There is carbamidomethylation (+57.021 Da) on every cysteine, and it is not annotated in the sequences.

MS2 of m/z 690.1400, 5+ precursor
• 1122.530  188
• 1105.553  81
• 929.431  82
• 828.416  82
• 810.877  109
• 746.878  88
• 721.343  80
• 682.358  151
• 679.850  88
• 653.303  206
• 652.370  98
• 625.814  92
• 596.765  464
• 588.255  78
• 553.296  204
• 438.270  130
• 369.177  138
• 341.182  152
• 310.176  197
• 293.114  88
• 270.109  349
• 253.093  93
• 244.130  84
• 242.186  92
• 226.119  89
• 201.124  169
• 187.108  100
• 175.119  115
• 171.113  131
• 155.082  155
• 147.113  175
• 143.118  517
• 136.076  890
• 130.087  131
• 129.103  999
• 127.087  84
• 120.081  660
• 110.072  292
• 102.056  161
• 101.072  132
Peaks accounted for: [(147.113, "y1+"), (310.176, "y2+"), (438.270, "y3+"), (553.296, "y4+"), (652.370, "y5+"), (1122.530, "y8+"), (625.814, "y9++"), (682.358, "y10++"), (746.878, "y11++"), (828.416, "y12++"), (929.431, "y14++"), (171.113, "b2+"), (129.103, "y1-H2O+"), (130.087, "y1-NH3+"), (143.118, "a2+"), (127.087, "int. PG-CO"), (155.082, "int. PG"), (201.124, "int. VT"), (242.186, "int. LK"), (244.130, "int. DK"), (253.093, "int. HD"), (270.109, "int. PGD"), (293.114, "int. YE"), (369.177, "int. PGDV"), (101.072, "immonium Q"), (102.056, "immonium E"), (110.072, "immonium H"), (120.081, "immonium F"), (136.076, "immonium Y")]
Peptide: GLPGDVTNQEVHDLLSDYELKYCFVDKYK picked at isotope +1 (confidence 0.90)
Chemical formula: C155H233N37O50S; Bond coverage: 12 of 28; Protein: Ribonucleoprotein PTB-binding 1 (RAVER1, Q8IY67); Protein positions: 65-93; Organism: Homo sapiens; Order not shown by the fragments: G1-L2, P3-L15, S16-D17, Y22-F24

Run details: Source species: Homo sapiens. The sample: material: peripheral blood mononuclear cells; treatment: inflammatory stimulation; extract: nuclear proteins; method: Q Exactive LC-MS/MS. The proteins had been digested by trypsin. Fragmentation: HCD.